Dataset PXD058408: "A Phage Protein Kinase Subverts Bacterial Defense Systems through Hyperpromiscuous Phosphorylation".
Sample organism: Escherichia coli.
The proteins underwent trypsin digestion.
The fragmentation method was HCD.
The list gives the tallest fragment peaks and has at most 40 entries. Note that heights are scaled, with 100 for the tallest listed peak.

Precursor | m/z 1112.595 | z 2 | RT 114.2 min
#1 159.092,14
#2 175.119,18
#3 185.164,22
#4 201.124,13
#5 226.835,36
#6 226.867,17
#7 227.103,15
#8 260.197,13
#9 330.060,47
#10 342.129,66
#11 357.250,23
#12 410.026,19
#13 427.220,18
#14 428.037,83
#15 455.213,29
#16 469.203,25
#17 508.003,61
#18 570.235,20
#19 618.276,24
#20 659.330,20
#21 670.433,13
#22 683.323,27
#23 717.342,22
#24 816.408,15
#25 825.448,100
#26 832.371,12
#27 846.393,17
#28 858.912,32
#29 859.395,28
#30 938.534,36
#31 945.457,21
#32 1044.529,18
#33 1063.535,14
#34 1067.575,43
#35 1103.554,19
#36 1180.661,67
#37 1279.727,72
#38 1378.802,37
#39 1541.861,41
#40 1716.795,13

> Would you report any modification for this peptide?
No, nothing to report.

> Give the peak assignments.
y2 +IK at 260.197, y3 +P at 357.250, y8 at 825.448, y9 +I at 938.534, y10 +E at 1067.575, y11 +I at 1180.661, y12 +V at 1279.727, y13 +V at 1378.802, y14 +Y at 1541.861, b4 at 455.213, b5 +D at 570.235, b6 +I at 683.323, b7 +Y at 846.393, b8 +V at 945.457, b9 +V at 1044.529, a2 at 201.124, a4 at 427.220, PE internal at 227.103, PED internal at 342.129, PANAD internal at 469.203, PEDIY internal at 618.276, PEDIYV internal at 717.342

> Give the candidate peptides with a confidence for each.
- DLPEDIYVVIEIPANADPIK, probability 0.99